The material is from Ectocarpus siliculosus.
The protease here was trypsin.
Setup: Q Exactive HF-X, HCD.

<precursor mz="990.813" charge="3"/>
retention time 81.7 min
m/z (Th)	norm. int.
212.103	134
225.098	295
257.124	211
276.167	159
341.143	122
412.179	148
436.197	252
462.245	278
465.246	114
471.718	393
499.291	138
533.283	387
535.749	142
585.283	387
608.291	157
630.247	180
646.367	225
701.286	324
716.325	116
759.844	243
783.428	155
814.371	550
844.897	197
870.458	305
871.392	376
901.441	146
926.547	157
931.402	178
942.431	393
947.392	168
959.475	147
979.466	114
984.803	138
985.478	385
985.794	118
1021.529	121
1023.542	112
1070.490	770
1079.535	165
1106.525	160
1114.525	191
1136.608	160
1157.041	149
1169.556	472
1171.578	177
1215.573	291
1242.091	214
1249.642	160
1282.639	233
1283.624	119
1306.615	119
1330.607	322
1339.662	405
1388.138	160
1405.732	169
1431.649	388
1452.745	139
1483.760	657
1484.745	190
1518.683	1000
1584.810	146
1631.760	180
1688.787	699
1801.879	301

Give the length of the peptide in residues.
Residues: 27.

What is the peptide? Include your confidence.
HSEFEALGAQVLGISTDTEDSHLAWTR - 99%

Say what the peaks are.
225.098 is b2; 257.124 is int GAQ; 276.167 is y2; 436.197 is b8++; 462.245 is y3; 471.718 is b9++; 533.283 is y4; 535.749 is b10++; 585.283 is b11++; 608.291 is y10++; 630.247 is b5; 646.367 is y5; 701.286 is b6; 716.325 is y12++; 759.844 is y13++; 783.428 is y6; 814.371 is b7; 844.897 is y15++; 870.458 is y7; 871.392 is b8; 901.441 is y16++; 942.431 is b9; 984.803 is precursor-H2O+++; 985.478 is y8; 1070.490 is b10; 1114.525 is y9; 1169.556 is b11; 1215.573 is y10; 1282.639 is b12; 1330.607 is y11; 1339.662 is b13; 1431.649 is y12; 1452.745 is b14; 1518.683 is y13; 1631.760 is y14; 1688.787 is y15; 1801.879 is y16

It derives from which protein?
thioredoxin-dependent peroxiredoxin (PRX2, D7G6K3), residues 130 to 156.

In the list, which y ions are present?
y2, y3, y4, y5, y6, y7, y8, y9, y10, y11, y12, y13, y14, y15 and y16.

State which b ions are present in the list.
b2, b5, b6, b7, b8, b9, b10, b11, b12, b13 and b14.